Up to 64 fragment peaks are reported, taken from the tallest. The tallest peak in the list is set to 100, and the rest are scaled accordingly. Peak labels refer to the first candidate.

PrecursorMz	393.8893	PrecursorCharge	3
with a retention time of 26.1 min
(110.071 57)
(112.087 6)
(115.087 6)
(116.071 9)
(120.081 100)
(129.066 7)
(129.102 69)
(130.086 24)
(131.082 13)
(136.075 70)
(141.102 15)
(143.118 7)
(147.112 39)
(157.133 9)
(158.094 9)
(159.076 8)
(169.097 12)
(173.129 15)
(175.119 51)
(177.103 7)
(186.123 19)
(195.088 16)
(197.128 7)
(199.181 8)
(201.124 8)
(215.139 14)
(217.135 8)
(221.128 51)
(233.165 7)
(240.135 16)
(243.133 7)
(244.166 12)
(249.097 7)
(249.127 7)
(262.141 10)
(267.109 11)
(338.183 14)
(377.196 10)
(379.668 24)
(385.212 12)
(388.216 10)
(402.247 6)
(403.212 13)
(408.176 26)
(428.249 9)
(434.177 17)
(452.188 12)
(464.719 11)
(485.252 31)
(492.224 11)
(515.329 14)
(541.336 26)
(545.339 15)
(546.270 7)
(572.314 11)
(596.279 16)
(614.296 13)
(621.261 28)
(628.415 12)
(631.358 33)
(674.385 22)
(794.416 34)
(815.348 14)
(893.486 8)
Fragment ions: 136.075 (Imm-Y), 175.119 (y1), 794.416 (y6), 631.358 (y5), 186.123 (b2), 338.183 (y2), 169.097 (b2-NH3), 388.216 (precursor-NH3^3), 158.094 (y1-NH3), 893.486 (y7), 112.087 (Imm-R-NH3)
Likeliest peptide: KGTVYLT(-18.01)PYR 0.85; else none of these 0.15
Modifications: dehydration on T7
Elemental formula: C56H86N14O14
Monoisotopic mass: 1178.6448 Da
Mass error: +1.1 ppm
Share of listed intensity explained: 22%
Cleavages seen: 6 of 9
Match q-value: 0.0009
Measured neutral mass: 1178.646 Da
Order not fixed by the main ion series: K1-G2, L6-P8

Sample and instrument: The study covers Homo sapiens and Mus musculus. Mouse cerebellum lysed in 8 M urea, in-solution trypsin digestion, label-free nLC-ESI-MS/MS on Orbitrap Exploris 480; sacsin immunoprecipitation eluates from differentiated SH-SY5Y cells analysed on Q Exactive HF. Proteolysis was carried out with trypsin. For these spectra the fragmentation method was HCD.